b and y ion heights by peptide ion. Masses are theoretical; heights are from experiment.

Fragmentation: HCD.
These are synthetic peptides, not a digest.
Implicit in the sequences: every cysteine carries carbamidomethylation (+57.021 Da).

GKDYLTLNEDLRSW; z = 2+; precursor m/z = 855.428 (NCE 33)
186.124 51 b2
205.097 4 y1
292.129 7 y2
301.151 64 b3
396.219 4 b7(2+)
448.230 14 y3
453.240 1 b8(2+)
464.214 30 b4
561.314 100 y4
567.283 1 y9(2+)
577.298 15 b5
676.341 15 y5
678.346 6 b6
709.867 2 b12(2+)
753.383 1 b13(2+)
791.430 4 b7
805.384 12 y6
826.918 1 y13(2+)
905.473 1 b8
919.427 40 y7
1032.511 37 y8
1034.515 1 b9
1133.559 82 y9
1149.542 2 b10
1246.643 33 y10
1262.626 1 b11
1409.706 20 y11
1418.727 1 b12
1524.733 22 y12

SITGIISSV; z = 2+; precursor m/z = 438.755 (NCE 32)
118.086 68 y1
201.123 15 b2
205.118 100 y2
359.193 4 b4
472.277 14 b5
672.393 20 b7
676.388 17 y7
759.425 9 b8

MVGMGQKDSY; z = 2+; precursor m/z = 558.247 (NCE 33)
182.081 22 y1
231.116 47 b2
269.113 7 y2
288.138 46 b3
419.178 1 b4
492.726 2 y9(2+)
512.235 49 y4
604.258 1 b6
640.294 6 y5
697.315 45 y6
828.356 13 y7
847.380 6 b8
885.377 100 y8
934.412 5 b9
984.445 18 y9

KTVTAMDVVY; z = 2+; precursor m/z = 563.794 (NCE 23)
182.081 97 y1
230.150 1 b2
281.150 30 y2
329.218 2 b3
374.189 5 b7(2+)
380.218 1 y3
423.723 24 b8(2+)
430.266 2 b4
473.257 15 b9(2+)
495.245 1 y4
501.303 3 b5
626.285 1 y5
632.344 6 b6
697.323 1 y6
747.371 20 b7
798.370 1 y7
846.439 100 b8
945.507 88 b9

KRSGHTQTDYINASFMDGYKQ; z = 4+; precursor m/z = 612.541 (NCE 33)
147.076 85 y1
275.171 38 y2
334.185 2 b6(2+)
337.837 3 b9(3+)
371.165 4 y6(2+)
398.215 4 b7(2+)
438.235 5 y3
444.700 2 y7(2+)
448.738 2 b8(2+)
467.901 6 b12(3+)
491.580 5 b13(3+)
495.256 23 y4
506.252 43 b9(2+)
520.590 3 b14(3+)
566.316 5 b5
587.784 100 b10(2+)
610.283 40 y5
644.326 63 b11(2+)
701.347 55 b12(2+)
736.866 22 b13(2+)
741.324 28 y6
780.382 21 b14(2+)
853.916 10 b15(2+)
888.392 16 y7
975.424 7 y8
1011.497 5 b9